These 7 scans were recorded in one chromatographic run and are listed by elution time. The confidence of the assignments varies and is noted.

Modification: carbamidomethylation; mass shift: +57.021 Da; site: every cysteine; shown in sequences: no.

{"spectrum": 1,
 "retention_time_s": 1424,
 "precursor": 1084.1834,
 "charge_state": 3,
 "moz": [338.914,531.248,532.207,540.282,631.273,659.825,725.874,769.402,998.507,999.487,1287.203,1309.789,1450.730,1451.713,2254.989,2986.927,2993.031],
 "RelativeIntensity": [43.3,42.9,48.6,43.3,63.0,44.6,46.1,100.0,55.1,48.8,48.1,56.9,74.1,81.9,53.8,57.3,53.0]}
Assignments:
| m/z | ion |
|---|---|
| 998.51 | y9 |
| 1450.73 | y13 |
| 725.87 | y13++ |
| 769.40 | y14++ |
| 532.21 | b5 |
| 631.27 | b6 |
Peptide call: SNDTNVSPNQINDTNVSPNQINDTTVSPHK (tentative)

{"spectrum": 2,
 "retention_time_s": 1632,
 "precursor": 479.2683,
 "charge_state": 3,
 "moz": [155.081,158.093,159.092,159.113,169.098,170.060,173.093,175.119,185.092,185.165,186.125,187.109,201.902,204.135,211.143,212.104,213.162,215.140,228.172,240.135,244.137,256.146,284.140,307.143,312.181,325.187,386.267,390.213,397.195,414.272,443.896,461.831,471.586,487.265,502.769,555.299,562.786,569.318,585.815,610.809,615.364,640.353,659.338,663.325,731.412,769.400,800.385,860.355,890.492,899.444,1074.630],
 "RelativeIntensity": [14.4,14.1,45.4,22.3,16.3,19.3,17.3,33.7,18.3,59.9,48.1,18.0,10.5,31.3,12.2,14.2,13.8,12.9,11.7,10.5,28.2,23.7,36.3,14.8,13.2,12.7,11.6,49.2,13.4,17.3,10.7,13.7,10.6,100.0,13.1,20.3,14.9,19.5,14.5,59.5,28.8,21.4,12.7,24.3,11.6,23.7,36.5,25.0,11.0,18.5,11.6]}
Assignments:
| m/z | ion |
|---|---|
| 175.12 | y1 |
| 390.21 | y3 |
| 663.33 | y5 |
| 800.39 | y6 |
| 555.30 | y9++ |
| 213.16 | b2 |
| 158.09 | y1-NH3 |
| 185.17 | a2 |
| 325.19 | internal-INP |
Peptide call: VINPLVHCITNR (firm)
Theoretical neutral mass: 1434.7766 Da
Matched intensity: 23%
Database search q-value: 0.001

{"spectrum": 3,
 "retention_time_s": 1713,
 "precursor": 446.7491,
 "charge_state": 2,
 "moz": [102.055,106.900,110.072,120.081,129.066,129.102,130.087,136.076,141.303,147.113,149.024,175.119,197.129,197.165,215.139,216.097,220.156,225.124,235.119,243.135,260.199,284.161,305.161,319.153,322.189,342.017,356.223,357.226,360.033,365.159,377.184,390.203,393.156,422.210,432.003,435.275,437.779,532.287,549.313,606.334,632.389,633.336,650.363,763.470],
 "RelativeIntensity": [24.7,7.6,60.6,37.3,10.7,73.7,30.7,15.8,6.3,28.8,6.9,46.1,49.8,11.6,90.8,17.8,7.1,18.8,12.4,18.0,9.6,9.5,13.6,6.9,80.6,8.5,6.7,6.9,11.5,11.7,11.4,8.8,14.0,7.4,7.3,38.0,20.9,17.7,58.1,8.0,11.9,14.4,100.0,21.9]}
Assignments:
| m/z | ion |
|---|---|
| 175.12 | y1 |
| 322.19 | y2 |
| 435.28 | y3 |
| 549.31 | y4 |
| 650.36 | y5 |
| 243.14 | b2 |
| 305.16 | y2-NH3 |
| 532.29 | y4-NH3 |
| 633.34 | y5-NH3 |
| 225.12 | b2-H2O |
| 102.06 | a1 |
| 215.14 | a2 |
| 216.10 | internal-TN |
| 120.08 | imm(F) |
Peptide call: ELTNIFR (fair); alternatively EITNLFR (speculative)
The sequence fits with Ile and with Leu.

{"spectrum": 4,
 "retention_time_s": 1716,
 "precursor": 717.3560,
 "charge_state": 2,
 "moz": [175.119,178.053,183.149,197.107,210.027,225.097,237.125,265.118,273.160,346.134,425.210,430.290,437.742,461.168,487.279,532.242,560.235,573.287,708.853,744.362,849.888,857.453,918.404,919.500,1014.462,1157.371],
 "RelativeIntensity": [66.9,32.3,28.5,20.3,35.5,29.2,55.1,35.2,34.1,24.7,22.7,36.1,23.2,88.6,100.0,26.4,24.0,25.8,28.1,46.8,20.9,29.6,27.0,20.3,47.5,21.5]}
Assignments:
| m/z | ion |
|---|---|
| 175.12 | y1 |
| 430.29 | y3 |
| 437.74 | y7++ |
| 487.28 | y8++ |
| 461.17 | b4 |
| 560.24 | b5 |
| 744.36 | y6-NH3 |
| 857.45 | y7-NH3 |
| 532.24 | a5 |
Peptide call: [-17.0265]-QAYDVLTDDVRR (good)
Theoretical neutral mass: 1432.6947 Da
Matched intensity: 46%
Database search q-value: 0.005

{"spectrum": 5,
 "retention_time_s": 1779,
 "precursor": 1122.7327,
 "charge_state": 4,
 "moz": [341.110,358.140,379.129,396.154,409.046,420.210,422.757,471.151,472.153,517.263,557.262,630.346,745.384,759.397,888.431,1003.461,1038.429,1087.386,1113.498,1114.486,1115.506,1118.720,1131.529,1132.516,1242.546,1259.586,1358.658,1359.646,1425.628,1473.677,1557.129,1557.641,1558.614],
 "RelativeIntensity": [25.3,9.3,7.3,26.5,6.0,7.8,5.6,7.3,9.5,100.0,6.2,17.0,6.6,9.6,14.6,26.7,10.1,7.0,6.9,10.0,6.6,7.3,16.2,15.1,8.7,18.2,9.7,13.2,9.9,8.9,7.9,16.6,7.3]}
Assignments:
| m/z | ion |
|---|---|
| 420.21 | y4 |
| 517.26 | y5 |
| 630.35 | y6 |
| 759.40 | y7 |
| 888.43 | y8 |
| 1003.46 | y9 |
| 1131.53 | y10 |
| 1259.59 | y11 |
| 1358.66 | y12 |
| 1473.68 | y13 |
| 358.14 | b3 |
| 1113.50 | y10-H2O |
| 1114.49 | y10-NH3 |
| 557.26 | y10-H2O++ |
| 1242.55 | y11-NH3 |
| 341.11 | b3-NH3 |
| 472.15 | b4-NH3 |
| 1557.13 | b25-NH3++ |
| 1557.64 | b25-NH3++ isotope |
Peptide call: QNDMEDQEDNEEYKFEEENKEDLLDVQQDEELPSEGK (good)
Theoretical neutral mass: 4486.8878 Da
Matched intensity: 71%
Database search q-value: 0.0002

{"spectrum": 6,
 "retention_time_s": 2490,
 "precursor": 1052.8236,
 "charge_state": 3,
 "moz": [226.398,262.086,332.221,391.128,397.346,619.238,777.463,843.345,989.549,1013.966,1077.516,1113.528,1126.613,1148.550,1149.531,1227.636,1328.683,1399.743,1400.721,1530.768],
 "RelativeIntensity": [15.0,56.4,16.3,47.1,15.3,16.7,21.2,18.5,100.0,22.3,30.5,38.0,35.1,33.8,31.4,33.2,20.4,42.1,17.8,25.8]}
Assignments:
| m/z | ion |
|---|---|
| 777.46 | y7 |
| 989.55 | y9 |
| 1126.61 | y10 |
| 1227.64 | y11 |
| 1328.68 | y12 |
| 1399.74 | y13 |
| 1530.77 | y14 |
| 1077.52 | y19++ |
| 1148.55 | y21++ |
| 262.09 | b2 |
| 391.13 | b3 |
| 619.24 | b5 |
| 843.35 | b7-H2O |
Peptide call: TCELDELAAQTCAYMATTHPDFSILAAR (good)
Theoretical neutral mass: 3155.4362 Da
Matched intensity: 75%
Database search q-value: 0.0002

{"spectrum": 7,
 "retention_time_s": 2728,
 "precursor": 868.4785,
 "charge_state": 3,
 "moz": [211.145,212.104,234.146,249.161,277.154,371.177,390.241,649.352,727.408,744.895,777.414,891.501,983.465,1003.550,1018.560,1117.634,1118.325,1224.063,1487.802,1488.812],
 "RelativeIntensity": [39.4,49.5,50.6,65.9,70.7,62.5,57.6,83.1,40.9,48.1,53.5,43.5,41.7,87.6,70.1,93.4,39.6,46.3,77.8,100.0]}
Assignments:
| m/z | ion |
|---|---|
| 234.15 | y2 |
| 649.35 | y6 |
| 777.41 | y7 |
| 1018.56 | y9 |
| 1117.63 | y10 |
| 1487.80 | y13 |
| 277.15 | b2 |
| 390.24 | b3 |
| 1003.55 | b10 |
| 249.16 | a2 |
| 211.15 | internal-LP |
| 371.18 | internal-PLC |
| 1488.81 | y13 isotope |
Peptide call: YIILSGLGDALPLCVQLQSSLQSK (good)
Theoretical neutral mass: 2602.4040 Da
Matched intensity: 75%
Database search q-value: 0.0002

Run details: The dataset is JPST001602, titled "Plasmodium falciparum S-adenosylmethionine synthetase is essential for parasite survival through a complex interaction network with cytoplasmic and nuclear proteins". Proteolysis was carried out with trypsin. Fragmentation: HCD.